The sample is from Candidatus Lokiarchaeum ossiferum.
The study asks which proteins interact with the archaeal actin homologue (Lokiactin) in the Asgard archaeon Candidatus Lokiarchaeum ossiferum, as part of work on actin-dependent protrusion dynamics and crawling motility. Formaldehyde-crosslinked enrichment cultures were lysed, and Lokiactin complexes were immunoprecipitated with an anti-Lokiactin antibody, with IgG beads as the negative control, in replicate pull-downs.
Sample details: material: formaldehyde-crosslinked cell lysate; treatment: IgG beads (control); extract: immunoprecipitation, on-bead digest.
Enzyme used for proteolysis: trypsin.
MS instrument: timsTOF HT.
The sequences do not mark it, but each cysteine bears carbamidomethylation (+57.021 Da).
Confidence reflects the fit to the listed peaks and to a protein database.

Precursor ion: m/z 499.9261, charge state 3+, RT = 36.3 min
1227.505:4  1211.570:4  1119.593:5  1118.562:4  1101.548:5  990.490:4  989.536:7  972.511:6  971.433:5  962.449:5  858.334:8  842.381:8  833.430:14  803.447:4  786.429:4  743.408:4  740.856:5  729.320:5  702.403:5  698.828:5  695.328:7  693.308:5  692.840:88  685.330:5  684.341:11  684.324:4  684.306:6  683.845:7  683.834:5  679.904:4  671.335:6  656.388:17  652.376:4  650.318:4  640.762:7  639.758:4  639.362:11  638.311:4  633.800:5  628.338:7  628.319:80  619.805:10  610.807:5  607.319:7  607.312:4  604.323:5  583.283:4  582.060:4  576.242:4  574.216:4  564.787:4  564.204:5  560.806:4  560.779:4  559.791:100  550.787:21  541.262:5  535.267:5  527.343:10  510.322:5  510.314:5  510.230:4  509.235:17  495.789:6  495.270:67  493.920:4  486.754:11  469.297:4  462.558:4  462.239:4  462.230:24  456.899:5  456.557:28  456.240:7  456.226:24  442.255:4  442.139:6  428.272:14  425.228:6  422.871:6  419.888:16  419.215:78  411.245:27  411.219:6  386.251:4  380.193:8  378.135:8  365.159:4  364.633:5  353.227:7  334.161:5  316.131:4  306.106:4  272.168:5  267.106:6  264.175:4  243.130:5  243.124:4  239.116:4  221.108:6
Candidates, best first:
1) IEHEWFEVPRR 0.99
PTMs: none
Elemental formula: C69H100N20O18
Theoretical neutral mass: 1496.7524 Da
Error: +2.7 ppm
Intensity explained: 63%
Cleavages seen: 8 of 10
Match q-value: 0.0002
Species: Candidatus Lokiarchaeum
Marked peaks:
| m/z | ion |
|---|---|
| 239.116 | int(EH-CO) |
| 243.130 | b2 |
| 264.175 | y4²⁺ |
| 267.106 | int(EH) |
| 316.131 | int(EW) |
| 353.227 | int(VPR) |
| 380.193 | b3 |
| 411.245 | y3-NH3 |
| 419.215 | y9³⁺ |
| 428.272 | y3 |
| 462.230 | y10³⁺ |
| 486.754 | y7-NH3²⁺ |
| 493.920 | precursor-H2O³⁺ |
| 495.270 | y7²⁺ |
| 509.235 | b4 |
| 510.314 | y4-NH3 |
| 527.343 | y4 |
| 550.787 | y8-H2O²⁺ |
| 559.791 | y8²⁺ |
| 619.805 | y9-NH3²⁺ |
| 628.319 | y9²⁺ |
| 639.362 | y5-NH3 |
| 656.388 | y5 |
| 683.834 | y10-H2O²⁺ |
| 684.324 | y10-NH3²⁺ |
| 692.840 | y10²⁺ |
| 786.429 | y6-NH3 |
| 803.447 | y6 |
| 842.381 | b6 |
| 971.433 | b7 |
| 972.511 | y7-NH3 |
| 989.536 | y7 |
| 1101.548 | y8-NH3 |
| 1118.562 | y8 |